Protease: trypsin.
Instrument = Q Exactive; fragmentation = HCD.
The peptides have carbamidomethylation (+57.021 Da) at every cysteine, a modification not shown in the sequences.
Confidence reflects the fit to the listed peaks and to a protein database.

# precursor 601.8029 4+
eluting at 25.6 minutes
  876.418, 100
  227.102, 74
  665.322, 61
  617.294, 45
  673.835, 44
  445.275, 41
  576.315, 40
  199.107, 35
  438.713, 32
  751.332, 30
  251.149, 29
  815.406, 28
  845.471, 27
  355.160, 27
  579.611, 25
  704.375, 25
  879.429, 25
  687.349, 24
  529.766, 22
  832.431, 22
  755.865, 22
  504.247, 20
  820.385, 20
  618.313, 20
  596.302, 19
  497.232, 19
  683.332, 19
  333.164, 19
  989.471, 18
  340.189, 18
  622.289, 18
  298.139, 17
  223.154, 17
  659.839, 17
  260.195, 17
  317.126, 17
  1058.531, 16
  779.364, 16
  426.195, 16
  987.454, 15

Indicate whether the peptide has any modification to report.
Negative.

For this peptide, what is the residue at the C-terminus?
Lysine, symbol K.

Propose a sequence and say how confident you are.
1. HLDQQEKQPELPEQQMGQLK	99%

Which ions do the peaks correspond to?
199.107 [int PE-CO] | 223.154 [a2] | 227.102 [int PE] | 251.149 [b2] | 260.195 [y2] | 317.126 [int QMG] | 355.160 [int QPE] | 445.275 [y4] | 504.247 [b8++] | 529.766 [y9++] | 576.315 [y5] | 617.294 [b10++] | 622.289 [b5] | 665.322 [b11-NH3++] | 673.835 [b11++] | 687.349 [y6-NH3] | 704.375 [y6] | 751.332 [b6] | 815.406 [y7-NH3] | 832.431 [y7] | 879.429 [b7] | 989.471 [b8-H2O] | 1058.531 [y9]